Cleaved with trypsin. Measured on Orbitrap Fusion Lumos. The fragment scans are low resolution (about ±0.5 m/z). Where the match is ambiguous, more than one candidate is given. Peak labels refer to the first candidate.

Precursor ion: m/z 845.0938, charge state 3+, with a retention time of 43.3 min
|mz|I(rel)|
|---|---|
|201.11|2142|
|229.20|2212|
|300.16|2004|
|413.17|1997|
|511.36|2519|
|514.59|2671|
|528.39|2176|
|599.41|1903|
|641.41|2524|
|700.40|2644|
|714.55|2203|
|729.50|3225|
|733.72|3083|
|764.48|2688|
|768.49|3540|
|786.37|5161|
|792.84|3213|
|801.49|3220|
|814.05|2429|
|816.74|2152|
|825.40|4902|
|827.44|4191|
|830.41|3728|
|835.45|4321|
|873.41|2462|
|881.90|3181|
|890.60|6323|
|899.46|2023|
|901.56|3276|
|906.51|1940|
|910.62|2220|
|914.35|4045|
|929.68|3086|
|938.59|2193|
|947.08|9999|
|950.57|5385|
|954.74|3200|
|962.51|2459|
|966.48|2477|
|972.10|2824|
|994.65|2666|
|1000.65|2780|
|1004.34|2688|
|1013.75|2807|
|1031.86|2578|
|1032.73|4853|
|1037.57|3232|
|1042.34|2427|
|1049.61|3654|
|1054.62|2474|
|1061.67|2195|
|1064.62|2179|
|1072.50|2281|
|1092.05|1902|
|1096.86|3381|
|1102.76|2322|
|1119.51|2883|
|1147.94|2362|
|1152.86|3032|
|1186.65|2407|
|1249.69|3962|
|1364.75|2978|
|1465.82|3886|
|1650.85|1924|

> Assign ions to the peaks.
947.08 = y17++; 890.60 = y16++; 950.57 = y8+; 835.45 = y7+; 1249.69 = y11+; 1465.82 = y13+; 1049.61 = y9+; 1096.86 = y20++; 792.84 = b15++; 733.72 = y13++; 1152.86 = y21++; 1364.75 = y12+; 764.48 = y6+; 994.65 = y18-H2O++; 1031.86 = y19++; 641.41 = b6+; 229.20 = b2+; 528.39 = b5+; 201.11 = a2+; 1650.85 = y15+; 599.41 = y5-H2O+

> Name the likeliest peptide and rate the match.
EVLEGIIENATDEAVDAFKDQVK
Match probability: 99%
Not ruled out: nothing close

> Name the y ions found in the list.
y6, y7, y8, y9, y11, y12, y13, y15, y16, y17, y19, y20 and y21.

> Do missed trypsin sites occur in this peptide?
Missed sites: 1, after K19.

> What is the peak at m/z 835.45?
Ion y7+ is the peak at m/z 835.45: the last 7 residues (AFKDQVK), charge 1+.